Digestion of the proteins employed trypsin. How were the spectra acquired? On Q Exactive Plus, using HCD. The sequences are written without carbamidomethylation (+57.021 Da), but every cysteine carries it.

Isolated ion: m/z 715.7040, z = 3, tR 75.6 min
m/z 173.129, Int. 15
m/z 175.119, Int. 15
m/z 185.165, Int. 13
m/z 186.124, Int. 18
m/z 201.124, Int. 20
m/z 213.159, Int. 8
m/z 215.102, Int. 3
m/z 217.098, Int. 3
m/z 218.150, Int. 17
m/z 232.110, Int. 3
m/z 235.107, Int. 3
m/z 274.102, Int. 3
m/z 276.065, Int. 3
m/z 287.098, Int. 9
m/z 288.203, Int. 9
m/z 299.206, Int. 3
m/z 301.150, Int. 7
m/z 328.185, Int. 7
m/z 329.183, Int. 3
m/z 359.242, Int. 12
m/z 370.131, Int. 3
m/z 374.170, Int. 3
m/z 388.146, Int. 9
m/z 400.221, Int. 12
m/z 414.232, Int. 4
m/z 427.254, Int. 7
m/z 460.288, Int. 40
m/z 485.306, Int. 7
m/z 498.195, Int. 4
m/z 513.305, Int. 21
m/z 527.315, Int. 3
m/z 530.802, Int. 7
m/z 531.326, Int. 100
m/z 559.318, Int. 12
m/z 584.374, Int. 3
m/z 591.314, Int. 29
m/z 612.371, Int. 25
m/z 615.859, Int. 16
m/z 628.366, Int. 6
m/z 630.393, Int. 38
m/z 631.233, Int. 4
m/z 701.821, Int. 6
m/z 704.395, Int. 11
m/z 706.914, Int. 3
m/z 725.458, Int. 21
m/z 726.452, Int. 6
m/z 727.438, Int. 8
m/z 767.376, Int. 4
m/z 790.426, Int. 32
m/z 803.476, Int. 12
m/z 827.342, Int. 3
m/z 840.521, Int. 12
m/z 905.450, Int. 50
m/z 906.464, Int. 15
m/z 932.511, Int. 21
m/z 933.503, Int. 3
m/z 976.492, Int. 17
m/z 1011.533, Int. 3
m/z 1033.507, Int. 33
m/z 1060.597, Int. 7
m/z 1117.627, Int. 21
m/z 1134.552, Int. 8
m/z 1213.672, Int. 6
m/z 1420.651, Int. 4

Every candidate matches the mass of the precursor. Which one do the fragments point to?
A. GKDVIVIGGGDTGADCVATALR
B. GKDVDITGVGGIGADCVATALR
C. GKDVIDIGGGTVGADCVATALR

A, which is GKDVIVIGGGDTGADCVATALR. Looking at matched b and y ions, we get 20 for A, 13 for B and 14 for C.

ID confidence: near certain
Annotation:
175.119	y(1)
288.203	y(2)
359.242	y(3)
460.288	y(4)
531.326	y(5)
630.393	y(6)
790.426	y(7)
905.450	y(8)
976.492	y(9)
1033.507	y(10)
1134.552	y(11)
1420.651	y(15)
767.376	y(16)^2
186.124	b(2)
301.150	b(3)
400.221	b(4)
513.305	b(5)
612.371	b(6)
725.458	b(7)
1011.533	b(11)
701.821	y(15)-H2O^2
485.306	a(5)
584.374	a(6)
185.165	internal VI-CO
213.159	internal VI
215.102	internal DV
274.102	internal GDT
276.065	internal DC
287.098	internal GGGD
328.185	internal DVI
427.254	internal DVIV
Probable second peptide in the scan: SLIGKEVLPFEAK [z=2] - b(2) 201.124, y(2) 218.150, y(5) 591.314, b(6) 628.366, y(6) 704.395, b(7) 727.438, b(8) 840.521, y(8) 932.511, y(10) 1117.627